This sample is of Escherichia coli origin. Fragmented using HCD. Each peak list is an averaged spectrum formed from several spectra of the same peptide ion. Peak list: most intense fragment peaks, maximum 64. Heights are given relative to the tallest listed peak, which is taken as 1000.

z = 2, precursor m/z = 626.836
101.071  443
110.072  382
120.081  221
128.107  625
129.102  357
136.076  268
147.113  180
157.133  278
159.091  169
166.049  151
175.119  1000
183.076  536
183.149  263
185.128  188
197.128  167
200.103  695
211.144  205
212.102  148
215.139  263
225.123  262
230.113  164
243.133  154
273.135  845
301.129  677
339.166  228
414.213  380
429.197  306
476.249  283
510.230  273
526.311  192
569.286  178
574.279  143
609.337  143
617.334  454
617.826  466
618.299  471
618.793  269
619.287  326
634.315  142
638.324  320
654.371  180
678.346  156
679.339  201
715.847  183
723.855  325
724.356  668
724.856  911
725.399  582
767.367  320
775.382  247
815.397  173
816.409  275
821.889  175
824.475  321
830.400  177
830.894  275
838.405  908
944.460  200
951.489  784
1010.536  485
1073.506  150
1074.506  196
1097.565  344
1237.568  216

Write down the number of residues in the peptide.
11 amino acid residues.

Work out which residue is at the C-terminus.
R, that is, arginine.

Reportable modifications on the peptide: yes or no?
Yes. On the peptide: acetylation on the N-terminus.

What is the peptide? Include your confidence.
{"[+42.0106]-LSGEVAQHTLR": "almost certain"}

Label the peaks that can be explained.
{"immonium Q": 101.071, "immonium H": 110.072, "a1": 128.107, "y1": 175.119, "a2": 215.139, "b2-H2O": 225.123, "b2": 243.133, "b4": 429.197, "y4": 526.311, "prec-H2O++": 617.826, "y5": 654.371, "y6": 725.399, "y7": 824.475, "y9": 1010.536, "y10": 1097.565}